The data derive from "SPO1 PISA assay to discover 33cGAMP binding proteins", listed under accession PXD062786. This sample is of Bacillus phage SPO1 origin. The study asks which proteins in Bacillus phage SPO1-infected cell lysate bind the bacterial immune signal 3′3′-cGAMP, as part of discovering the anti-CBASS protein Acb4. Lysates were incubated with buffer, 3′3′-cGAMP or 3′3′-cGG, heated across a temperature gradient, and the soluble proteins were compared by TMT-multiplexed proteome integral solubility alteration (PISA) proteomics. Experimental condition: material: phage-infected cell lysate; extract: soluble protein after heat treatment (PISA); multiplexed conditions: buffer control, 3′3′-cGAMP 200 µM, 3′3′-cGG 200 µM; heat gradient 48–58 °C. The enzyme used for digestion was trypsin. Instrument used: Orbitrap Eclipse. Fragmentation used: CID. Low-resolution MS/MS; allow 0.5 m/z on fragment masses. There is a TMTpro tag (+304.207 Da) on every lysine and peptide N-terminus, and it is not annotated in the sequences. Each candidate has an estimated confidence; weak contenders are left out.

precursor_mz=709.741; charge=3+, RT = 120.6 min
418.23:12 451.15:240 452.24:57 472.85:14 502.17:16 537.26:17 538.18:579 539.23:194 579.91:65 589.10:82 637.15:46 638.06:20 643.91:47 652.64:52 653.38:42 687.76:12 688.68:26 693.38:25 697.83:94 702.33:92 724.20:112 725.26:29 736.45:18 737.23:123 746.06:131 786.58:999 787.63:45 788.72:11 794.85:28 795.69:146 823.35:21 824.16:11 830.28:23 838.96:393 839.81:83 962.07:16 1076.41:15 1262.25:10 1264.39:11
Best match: IAQDTELTQVSVSK
How sure: 0.99
Modifications: only the fixed ones
Calculated monoisotopic mass: 2126.2080 Da
Backbone bonds with an ion: 5 of 13
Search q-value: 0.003
Organism: Bacillus phage
Residues whose order the peaks leave open: I1-Q9
Interpreted peaks:
418.23 12 none
451.15 240 y1
452.24 57 y1 iso1
472.85 14 none
502.17 16 none
537.26 17 none
538.18 579 y2
539.23 194 y2 iso1
579.91 65 b8-H2O²⁺
589.10 82 b8²⁺ or a3
637.15 46 y3
638.06 20 y3 iso1
643.91 47 b9-H2O²⁺
652.64 52 b9²⁺
653.38 42 none
687.76 12 none
688.68 26 none
693.38 25 b10-H2O²⁺
697.83 94 none
702.33 92 b10²⁺
724.20 112 y4
725.26 29 y4 iso1
736.45 18 none
737.23 123 b11-H2O²⁺ or b11-NH3²⁺
746.06 131 b11²⁺
786.58 999 b12-H2O²⁺
787.63 45 none
788.72 11 none
794.85 28 none
795.69 146 b12²⁺
823.35 21 y5
824.16 11 y5 iso1
830.28 23 none
838.96 393 b13²⁺
839.81 83 none
962.07 16 none
1076.41 15 none
1262.25 10 none
1264.39 11 none